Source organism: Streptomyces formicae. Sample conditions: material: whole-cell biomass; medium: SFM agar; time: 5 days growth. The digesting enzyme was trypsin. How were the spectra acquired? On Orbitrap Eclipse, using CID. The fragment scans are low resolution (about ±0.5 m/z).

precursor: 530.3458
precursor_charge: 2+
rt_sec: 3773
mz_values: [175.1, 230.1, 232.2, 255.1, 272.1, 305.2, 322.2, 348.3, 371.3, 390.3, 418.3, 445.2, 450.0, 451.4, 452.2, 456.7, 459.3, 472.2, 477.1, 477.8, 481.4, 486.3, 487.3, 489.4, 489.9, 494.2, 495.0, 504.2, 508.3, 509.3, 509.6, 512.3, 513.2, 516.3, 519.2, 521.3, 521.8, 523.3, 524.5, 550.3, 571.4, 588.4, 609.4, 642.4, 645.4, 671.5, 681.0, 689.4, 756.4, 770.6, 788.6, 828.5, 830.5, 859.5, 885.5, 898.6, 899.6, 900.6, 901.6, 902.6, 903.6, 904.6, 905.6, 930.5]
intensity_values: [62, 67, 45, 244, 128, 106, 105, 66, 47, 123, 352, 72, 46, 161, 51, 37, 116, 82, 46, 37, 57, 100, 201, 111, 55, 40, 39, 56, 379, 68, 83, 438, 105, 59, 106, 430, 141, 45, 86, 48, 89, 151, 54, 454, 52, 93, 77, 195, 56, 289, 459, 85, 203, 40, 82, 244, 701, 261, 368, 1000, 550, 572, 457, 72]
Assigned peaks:
y1: 175.1
y2: 272.1
y3: 371.3
y4: 472.2
y5: 571.4
y6: 642.4
y6^2+: 322.2
b1: 418.3
b2: 489.4
b3: 588.4
b4: 689.4
b5: 788.6
b6: 885.5
y2-17: 255.1
b4-18: 671.5
b5-18: 770.6
a1: 390.3
precursor-18^2+: 521.3
Peptide candidates:
#1 [TMTpro]-IAVTVPR | 99%
Modifications: a TMTpro tag on the N-terminus
Theoretical neutral mass: 1058.6773 Da
Precursor mass error: -0.2 ppm
Bonds covered: 6 of 6
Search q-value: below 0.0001
Neutral mass: 1058.677 Da